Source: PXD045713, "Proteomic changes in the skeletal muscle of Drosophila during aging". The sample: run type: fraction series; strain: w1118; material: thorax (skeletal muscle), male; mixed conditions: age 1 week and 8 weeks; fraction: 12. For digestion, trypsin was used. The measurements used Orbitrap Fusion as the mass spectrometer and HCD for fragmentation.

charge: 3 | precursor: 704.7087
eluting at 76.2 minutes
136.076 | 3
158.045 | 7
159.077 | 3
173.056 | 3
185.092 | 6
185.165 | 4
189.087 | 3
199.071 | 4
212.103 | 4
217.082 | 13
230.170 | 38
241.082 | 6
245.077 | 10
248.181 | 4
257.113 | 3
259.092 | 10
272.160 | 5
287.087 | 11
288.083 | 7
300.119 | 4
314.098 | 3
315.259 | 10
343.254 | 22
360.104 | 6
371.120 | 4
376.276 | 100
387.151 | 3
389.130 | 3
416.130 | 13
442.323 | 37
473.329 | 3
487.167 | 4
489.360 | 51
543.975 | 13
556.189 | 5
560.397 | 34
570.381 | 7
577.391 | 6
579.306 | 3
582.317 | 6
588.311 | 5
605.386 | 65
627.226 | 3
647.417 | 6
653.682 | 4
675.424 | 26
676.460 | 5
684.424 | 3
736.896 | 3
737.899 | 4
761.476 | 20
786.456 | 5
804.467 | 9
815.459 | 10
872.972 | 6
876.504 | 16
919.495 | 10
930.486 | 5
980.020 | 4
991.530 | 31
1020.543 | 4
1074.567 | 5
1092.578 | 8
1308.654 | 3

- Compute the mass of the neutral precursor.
  2111.104 Da, calculated as (m/z − 1.00728) × 3.

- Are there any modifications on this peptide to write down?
  Yes. On the peptide: a TMT 6/10/11-plex tag on the N-terminus and a TMT 6/10/11-plex tag on K15.

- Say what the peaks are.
    136.076 immonium Y
  173.056 internal GD
  189.087 internal DT-CO
  199.071 internal DT-H2O
  217.082 internal DT
  230.170 whole tag
  245.077 internal DE
  288.083 internal GDD
  315.259 a_1
  343.254 b_1
  360.104 internal DED
  376.276 y_1
  387.151 internal VGDD
  389.130 internal GDDT
  442.323 b_2
  489.360 y_2
  560.397 y_3
  577.391 a_3
  605.386 b_3
  675.424 y_4
  761.476 b_5
  786.456 y_5-H2O
  804.467 y_5
  876.504 b_6
  919.495 y_6
  991.530 b_7
  1020.543 y_7
  1074.567 b_8-H2O
  1092.578 b_8
  1308.654 b_10

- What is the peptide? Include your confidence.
  [TMT6plex]-IVYVGDDTTDEDAIK[TMT6plex]
Chance of being right: 99%
Also possible: -

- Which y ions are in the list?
  y1, y2, y3, y4, y5, y6 and y7.

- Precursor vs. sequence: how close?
  Theory gives m/z 704.7086; the error is then +0.1 ppm.

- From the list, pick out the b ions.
  b1, b2, b3, b5, b6, b7, b8 and b10.

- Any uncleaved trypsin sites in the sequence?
  None were missed.